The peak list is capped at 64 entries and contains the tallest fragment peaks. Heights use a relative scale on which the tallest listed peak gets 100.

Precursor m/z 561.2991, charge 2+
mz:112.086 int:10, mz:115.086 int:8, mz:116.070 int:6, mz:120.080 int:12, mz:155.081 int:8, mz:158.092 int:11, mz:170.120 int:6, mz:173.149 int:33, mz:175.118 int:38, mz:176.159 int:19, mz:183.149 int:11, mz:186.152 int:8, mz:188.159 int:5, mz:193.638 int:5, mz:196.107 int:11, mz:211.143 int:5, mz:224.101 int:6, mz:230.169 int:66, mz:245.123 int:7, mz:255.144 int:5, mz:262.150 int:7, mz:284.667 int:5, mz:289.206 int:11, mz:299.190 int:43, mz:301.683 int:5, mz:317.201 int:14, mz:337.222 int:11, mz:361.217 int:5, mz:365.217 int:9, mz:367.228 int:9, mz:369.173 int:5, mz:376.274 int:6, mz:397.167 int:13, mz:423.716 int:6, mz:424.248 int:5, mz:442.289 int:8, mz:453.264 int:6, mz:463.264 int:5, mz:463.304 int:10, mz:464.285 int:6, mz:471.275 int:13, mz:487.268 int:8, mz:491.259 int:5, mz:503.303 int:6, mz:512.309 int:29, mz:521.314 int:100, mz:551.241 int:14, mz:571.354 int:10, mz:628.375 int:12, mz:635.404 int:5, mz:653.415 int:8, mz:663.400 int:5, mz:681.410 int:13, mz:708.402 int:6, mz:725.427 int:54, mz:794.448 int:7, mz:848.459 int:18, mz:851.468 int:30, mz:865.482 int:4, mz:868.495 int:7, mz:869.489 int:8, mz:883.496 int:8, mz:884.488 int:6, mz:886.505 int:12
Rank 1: [+229.1629]-S[+79.9663]PGPIVSR
Match confidence: almost certain, 99%
Runners-up: -
Modified residues: a TMT 6/10/11-plex tag on the N-terminus and phosphorylation on S1; Calculated monoisotopic mass: 1120.5845 Da; Mass error: -0.7 ppm; Intensity explained: 37%; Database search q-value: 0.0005; Protein match: Zinc finger C3HC-type protein 1 (ZC3HC1, Q86WB0)
Peak labels: 175.118 [y1] | 262.150 [y2] | 361.217 [y3] | 571.354 [y5] | 628.375 [y6] | 725.427 [y7] | 397.167 [b1] | 551.241 [b3] | 158.092 [y1-NH3] | 245.123 [y2-NH3] | 708.402 [y7-NH3] | 453.264 [b3-H3PO4] | 663.400 [b5-H3PO4] | 369.173 [a1] | 512.309 [precursor-H3PO4++] | 365.217 [int(PGPI)] | 464.285 [int(PGPIV)] | 112.086 [immonium R-NH3] | 230.169 [cleaved tag]

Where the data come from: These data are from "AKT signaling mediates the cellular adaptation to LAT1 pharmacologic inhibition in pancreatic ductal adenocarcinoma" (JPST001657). organism=Homo sapiens. Digestion protease: trypsin. Mass spectrometer: Q Exactive.